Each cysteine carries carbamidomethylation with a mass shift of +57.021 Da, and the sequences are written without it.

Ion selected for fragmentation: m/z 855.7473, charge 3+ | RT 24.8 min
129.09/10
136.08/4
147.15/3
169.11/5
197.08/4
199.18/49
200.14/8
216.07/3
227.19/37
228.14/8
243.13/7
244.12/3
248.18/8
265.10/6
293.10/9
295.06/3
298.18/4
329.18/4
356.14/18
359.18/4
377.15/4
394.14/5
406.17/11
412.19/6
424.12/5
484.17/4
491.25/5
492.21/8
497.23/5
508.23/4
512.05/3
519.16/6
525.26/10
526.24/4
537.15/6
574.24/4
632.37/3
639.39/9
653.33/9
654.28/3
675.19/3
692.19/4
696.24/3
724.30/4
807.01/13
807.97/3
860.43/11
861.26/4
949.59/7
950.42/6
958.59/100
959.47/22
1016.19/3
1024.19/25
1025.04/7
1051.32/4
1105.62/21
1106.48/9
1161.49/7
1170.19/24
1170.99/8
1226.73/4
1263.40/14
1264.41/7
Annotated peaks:
ion	m/z
y17++	958.59
a2	199.18
b2	227.19
y18++	1024.19
y20++	1170.19
y19++	1105.62
b3	356.14
y11	1263.40
y15++	860.43
y1-H2O	129.09
y17+++	639.39
y4	492.21
y2	248.18
y11 isotope	1264.41
b4	519.16
a4	491.25
y21++	1226.73
immonium Y	136.08
y3-H2O	359.18
y3	377.15
y9	1051.32
y1	147.15
y12++	696.24
Peptide call: ILEYMPVTNLKPDTEEAEDETK (99%)
Modifications: none; Monoisotopic mass: 2564.2204 Da; Mass error: -0.1 ppm; Cleavages seen: 13 of 21; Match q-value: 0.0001; Measured neutral mass: 2564.220 Da

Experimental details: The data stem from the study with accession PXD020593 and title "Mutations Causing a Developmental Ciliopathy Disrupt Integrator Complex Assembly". The study's record names Drosophila melanogaster and Homo sapiens. Conditions of this sample: strain: S2. The digestion used trypsin. Run on Orbitrap Fusion. The fragment scans are low resolution (about ±0.5 m/z).